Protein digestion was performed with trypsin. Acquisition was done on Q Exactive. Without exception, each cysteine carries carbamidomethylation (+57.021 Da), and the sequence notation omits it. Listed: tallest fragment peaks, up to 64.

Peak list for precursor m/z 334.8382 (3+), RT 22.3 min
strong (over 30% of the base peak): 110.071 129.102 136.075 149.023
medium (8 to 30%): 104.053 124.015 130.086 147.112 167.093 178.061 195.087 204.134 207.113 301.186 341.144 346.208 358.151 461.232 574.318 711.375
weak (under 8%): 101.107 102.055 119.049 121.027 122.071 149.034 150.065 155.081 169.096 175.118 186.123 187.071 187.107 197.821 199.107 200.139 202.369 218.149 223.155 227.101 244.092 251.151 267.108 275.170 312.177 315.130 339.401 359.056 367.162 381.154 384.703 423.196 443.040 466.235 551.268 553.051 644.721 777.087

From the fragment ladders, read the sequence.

Converting the precursor at m/z 334.8382 (3+) to neutral mass gives 1001.493 Da.

y ladder (C-terminus first), start = water + proton (19.018):
y1 147.112: +128.094 = K
y2 218.149: +71.037 = A
y3 275.170: +57.021 = G
y4 346.208: +71.038 = A
y5 461.232: +115.024 = D
y6 574.318: +113.086 = L/I
y7 711.375: +137.057 = H
Taking the last y ion from MH+ leaves 291.13 = a gap, perhaps Q + Y

These steps get as far as {291.13}HLDAGAK, leaving the gaps open. Mass does not tell L from I, so L stands for either.

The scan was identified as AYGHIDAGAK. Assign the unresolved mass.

The gap of 291.13 is AYG, calculated 291.122.
Calculated mass 1001.493 Da; observed 1001.493 Da.

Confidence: 99%
Fragment assignments: 101.107 is imm. K, 110.071 is imm. H, 129.102 is y1-H2O, 130.086 is y1-NH3, 136.075 is imm. Y, 147.112 is y1, 167.093 is GH-CO internal, 187.071 is DA internal, 195.087 is GH internal, 200.139 is y2-H2O, 207.113 is a2, 218.149 is y2, 223.155 is HI-CO internal, 244.092 is DAG internal, 251.151 is HI internal, 275.170 is y3, 315.130 is DAGA internal, 346.208 is y4, 358.151 is YGH internal, 384.703 is y8(2+), 423.196 is GHID internal, 461.232 is y5, 466.235 is y9(2+), 574.318 is y6, 711.375 is y7